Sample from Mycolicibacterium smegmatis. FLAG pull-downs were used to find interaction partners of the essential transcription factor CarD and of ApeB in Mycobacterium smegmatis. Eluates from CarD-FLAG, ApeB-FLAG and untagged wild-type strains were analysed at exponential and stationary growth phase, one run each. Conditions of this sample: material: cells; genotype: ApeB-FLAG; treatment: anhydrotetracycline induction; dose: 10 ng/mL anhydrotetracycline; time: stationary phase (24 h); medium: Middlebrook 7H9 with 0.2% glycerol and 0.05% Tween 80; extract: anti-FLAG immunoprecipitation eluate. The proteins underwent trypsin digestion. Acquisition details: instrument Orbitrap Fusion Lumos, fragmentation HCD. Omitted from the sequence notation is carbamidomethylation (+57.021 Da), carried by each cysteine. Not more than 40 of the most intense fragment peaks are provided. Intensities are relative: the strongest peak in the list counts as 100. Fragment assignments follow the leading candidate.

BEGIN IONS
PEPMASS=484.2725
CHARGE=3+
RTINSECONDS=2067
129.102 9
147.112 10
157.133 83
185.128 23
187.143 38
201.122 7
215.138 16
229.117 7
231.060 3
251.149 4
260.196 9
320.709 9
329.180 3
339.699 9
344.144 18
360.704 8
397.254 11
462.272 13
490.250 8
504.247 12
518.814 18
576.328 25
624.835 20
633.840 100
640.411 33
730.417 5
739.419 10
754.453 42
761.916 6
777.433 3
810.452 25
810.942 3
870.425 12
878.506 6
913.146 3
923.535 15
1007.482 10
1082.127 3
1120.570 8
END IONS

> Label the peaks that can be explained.
y1 147.11 | y2 260.20 | y3 397.25 | y6 739.42 | y7 810.45 | y8 923.54 | y8++ 462.27 | y9++ 518.81 | y10++ 576.33 | y11++ 633.84 | b2 185.13 | y1-H2O 129.10 | y11-H2O++ 624.84 | a2 157.13 | internal LD-CO 201.12 | internal LD 229.12 | internal DD 231.06 | internal HL 251.15 | internal LDD 344.14

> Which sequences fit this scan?
ALDDILAARDHLK
Conf.: very high, 99%